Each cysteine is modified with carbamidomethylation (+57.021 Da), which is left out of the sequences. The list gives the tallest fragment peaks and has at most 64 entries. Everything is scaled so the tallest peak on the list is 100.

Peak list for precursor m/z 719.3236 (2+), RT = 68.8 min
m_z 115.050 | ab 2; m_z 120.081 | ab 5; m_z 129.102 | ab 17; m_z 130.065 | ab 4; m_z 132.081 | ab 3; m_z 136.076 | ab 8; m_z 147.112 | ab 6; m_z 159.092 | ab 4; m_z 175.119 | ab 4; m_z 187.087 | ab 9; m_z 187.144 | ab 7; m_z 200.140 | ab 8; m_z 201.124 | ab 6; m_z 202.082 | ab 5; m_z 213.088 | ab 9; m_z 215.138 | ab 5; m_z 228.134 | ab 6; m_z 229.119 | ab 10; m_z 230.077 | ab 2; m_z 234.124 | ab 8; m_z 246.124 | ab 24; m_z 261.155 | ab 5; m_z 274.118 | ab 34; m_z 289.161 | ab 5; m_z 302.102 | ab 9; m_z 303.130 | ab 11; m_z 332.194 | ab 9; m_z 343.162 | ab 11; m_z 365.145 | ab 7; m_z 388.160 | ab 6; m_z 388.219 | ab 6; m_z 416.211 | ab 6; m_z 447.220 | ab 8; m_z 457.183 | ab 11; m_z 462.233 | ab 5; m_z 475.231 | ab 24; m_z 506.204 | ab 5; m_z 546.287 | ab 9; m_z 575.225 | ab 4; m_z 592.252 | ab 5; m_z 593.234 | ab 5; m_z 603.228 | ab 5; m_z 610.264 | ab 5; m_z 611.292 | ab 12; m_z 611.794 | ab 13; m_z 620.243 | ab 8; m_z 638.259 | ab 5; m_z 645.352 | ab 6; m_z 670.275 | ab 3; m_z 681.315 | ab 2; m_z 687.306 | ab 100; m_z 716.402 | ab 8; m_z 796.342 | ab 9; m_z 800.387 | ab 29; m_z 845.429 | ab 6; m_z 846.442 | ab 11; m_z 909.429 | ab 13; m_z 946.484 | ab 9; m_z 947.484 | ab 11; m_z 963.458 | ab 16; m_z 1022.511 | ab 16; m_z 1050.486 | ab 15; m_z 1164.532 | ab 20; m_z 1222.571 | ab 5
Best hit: SWNSYIPDGENR
Certainty: 99%
PTMs: none; Calculated mass: 1436.6321 Da; Error: +0.4 ppm; Intensity explained: 52%; Bond coverage: 8 of 11; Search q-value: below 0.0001; Observed mass: 1436.633 Da
Ions assigned: 175.12 y(1)+, 289.16 y(2)+, 475.23 y(4)+, 687.31 y(6)+, 800.39 y(7)+, 963.46 y(8)+, 1050.49 y(9)+, 1164.53 y(10)+, 274.12 b(2)+, 388.16 b(3)+, 638.26 b(5)+, 670.28 y(6)-NH3+, 457.18 b(4)-H2O+, 620.24 b(5)-H2O+, 246.12 a(2)+, 610.26 a(5)+, 202.08 int NS, 213.09 int PD, 365.15 int NSY, 136.08 Imm-Y, 159.09 Imm-W

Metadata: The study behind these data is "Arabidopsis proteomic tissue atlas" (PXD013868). Organism: Arabidopsis thaliana. Sample conditions: strain: Columbia-0; genotype: wild type. Enzymatic digestion was performed using trypsin. Spectra were recorded on Q Exactive HF using HCD fragmentation.